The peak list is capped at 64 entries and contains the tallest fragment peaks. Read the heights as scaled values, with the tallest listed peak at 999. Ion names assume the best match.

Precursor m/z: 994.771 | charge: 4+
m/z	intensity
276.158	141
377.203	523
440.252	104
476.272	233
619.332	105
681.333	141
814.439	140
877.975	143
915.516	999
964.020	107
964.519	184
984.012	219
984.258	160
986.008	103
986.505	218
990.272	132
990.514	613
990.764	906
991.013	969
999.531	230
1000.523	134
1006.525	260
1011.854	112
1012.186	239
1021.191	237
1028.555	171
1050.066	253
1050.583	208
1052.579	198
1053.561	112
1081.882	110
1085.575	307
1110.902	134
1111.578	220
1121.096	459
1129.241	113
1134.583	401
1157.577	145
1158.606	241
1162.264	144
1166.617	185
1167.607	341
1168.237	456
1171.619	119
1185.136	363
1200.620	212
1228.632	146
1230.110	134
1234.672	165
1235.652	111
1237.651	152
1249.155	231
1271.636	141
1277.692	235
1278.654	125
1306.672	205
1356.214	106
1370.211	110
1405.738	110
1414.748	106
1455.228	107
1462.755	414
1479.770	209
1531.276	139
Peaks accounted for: 276.158 y2 +EK; 377.203 y3 +T; 476.272 y4 +V; 915.516 y9; 1052.579 y10 +H; 1166.617 y11 +N; 1237.651 y12 +A; 619.332 y12++; 1479.770 y15 +GGQ; 1111.578 y23++; 1028.555 b8; 1157.577 b9 +E; 877.975 b14++; 964.020 b16++ +TA; 999.531 b17++ +A; 1050.066 b18++ +T; 1085.575 b19++ +A; 1121.096 b20++ +A; 1185.136 b21++ +Q; 1249.155 b22++ +Q; 1277.692 b23++ +G; 1370.211 b25++ +GQ; 1405.738 b26++ +A; 1462.755 b27++ +N; 1531.276 b28++ +H; 1021.191 b28+++; 1053.561 b29+++ +P; 1110.902 b31+++ +TA; 1134.583 b32+++ +A; 1167.607 b33+++ +V; 1200.620 b34+++ +V; 991.013 b17-NH3++; 990.272 p-H2O++++; 990.514 p-NH3++++; 440.252 internal-PTAAV; 964.519 b16++ isotope; 990.764 p-NH3++++ isotope; 1050.583 b18++ isotope
Sequence: IVARC(cam)LWEESRLLQTAATAAQQGGQANHPTAAVVTEK - firm
PTMs: carbamidomethylation on C5; Chemical formula: C170H279N53O55S; Matched intensity: 72%; Backbone bonds with an ion: 21 of 36; From protein: Signal transducer and activator of transcription 3 (STAT3, P40763); Precursor neutral mass: 3975.055 Da; Stretches of unproven order: I1-E8, S10-Q14, T15-A16, G24-Q25, T30-A31, E36-K37

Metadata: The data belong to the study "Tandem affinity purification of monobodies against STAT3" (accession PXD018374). This sample is of Homo sapiens origin. Mass spectrometer used: Q Exactive.